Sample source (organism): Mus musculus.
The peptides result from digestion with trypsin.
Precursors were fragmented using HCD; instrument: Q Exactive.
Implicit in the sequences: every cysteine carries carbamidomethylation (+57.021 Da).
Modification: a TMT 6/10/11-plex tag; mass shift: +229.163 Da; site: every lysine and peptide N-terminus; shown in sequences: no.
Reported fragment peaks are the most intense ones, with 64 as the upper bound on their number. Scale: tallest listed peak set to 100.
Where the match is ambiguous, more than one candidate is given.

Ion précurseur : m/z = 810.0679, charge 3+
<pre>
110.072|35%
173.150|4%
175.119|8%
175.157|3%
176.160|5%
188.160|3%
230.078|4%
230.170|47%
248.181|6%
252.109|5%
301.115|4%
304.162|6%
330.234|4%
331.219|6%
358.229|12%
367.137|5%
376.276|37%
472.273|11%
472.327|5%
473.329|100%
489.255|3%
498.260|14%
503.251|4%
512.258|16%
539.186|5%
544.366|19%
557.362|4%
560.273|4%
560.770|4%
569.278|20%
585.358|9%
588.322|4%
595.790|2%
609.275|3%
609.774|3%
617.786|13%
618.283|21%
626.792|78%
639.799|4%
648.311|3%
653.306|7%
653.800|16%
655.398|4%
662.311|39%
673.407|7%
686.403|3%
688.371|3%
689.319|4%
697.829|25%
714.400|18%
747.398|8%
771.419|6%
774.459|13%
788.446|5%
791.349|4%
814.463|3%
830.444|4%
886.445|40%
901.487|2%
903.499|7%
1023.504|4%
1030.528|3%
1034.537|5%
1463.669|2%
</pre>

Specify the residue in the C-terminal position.
K (lysine).

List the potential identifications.
#1 QNLEGDHNDAAMETEAPK [confident]

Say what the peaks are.
imm(H) 110.07
internal ND 230.08
intact tag 230.17
internal HN 252.11
internal NDA 301.12
a(1) 330.23
b(1) 358.23
internal DHN 367.14
y(1) 376.28
b(2) 472.27
y(2) 473.33
b(7)-H2O^2 503.25
b(7)^2 512.26
y(3) 544.37
a(3) 557.36
b(8)-H2O^2 560.27
b(8)-NH3^2 560.77
b(8)^2 569.28
b(3) 585.36
b(9)-H2O^2 617.79
b(9)-NH3^2 618.28
b(9)^2 626.79
b(10)-H2O^2 653.31
b(10)-NH3^2 653.80
y(4)-H2O 655.40
b(10)^2 662.31
y(4) 673.41
a(4) 686.40
b(11)-NH3^2 689.32
b(11)^2 697.83
b(4) 714.40
b(5) 771.42
y(5) 774.46
b(6) 886.45
y(6) 903.50
b(7) 1023.50
y(7) 1034.54

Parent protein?
Heat shock 70 kDa protein 4L (Hspa4l, P48722), residues 501 to 518.

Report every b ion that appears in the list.
b1, b2, b3, b4, b5, b6, b7, b8, b9, b10 and b11.